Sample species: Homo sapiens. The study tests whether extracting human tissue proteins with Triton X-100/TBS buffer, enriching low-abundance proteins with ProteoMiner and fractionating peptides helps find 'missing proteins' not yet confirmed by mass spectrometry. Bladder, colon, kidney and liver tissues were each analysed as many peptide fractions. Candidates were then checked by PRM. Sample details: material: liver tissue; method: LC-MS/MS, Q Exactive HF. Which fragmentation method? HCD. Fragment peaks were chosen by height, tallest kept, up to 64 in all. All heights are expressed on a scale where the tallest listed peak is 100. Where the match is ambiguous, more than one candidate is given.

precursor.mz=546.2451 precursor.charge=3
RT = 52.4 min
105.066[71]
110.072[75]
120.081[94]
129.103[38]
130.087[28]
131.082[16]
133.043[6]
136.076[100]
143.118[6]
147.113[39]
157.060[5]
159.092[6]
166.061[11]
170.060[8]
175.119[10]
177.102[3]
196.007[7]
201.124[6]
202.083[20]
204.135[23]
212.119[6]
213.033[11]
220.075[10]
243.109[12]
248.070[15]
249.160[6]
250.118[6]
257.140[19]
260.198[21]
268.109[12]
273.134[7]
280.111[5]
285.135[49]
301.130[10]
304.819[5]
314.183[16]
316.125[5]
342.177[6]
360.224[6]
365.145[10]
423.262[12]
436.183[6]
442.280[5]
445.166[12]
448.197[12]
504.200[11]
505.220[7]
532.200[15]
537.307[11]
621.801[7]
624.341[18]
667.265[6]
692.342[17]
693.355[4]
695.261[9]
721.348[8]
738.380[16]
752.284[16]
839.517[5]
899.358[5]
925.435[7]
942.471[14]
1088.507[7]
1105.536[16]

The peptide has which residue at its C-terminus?
K, that is, lysine.

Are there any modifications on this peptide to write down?
Affirmative: carbamidomethylation on C2.

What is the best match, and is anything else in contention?
SC(+57.02)FHYGFNSNYLK (almost certain, 99%)

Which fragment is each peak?
  136.076 imm. Y
  120.081 imm. F
  110.072 imm. H
  285.135 int. FH
  147.113 y1
  129.103 y1-H2O
  130.087 y1-NH3
  260.198 y2
  202.083 int. NS
  257.140 int. FH-CO
  624.341 y5
  738.380 y6
  752.284 b6
  1105.536 y9
  248.070 b2
  532.200 b4
  942.471 y8
  445.166 int. C(+57.02)FH
  448.197 int. FHY
  423.262 y3
  537.307 y4
  365.145 int. SNY
  301.130 int. HY
  220.075 a2
  695.261 b5
  721.348 y6-NH3
  1088.507 y9-NH3
  273.134 int. HY-CO
  505.220 int. FHYG
  621.801 y10^2
  133.043 imm. C(cam)
  667.265 a5
  899.358 b7
  316.125 int. NSN

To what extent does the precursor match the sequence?
The error is -0.3 ppm, given a calculated m/z of 546.2453.

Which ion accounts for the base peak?
The peak at m/z 136.076 is assigned to imm. Y, which represents the immonium ion of tyrosine.

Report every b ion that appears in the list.
b2, b4, b5, b6 and b7.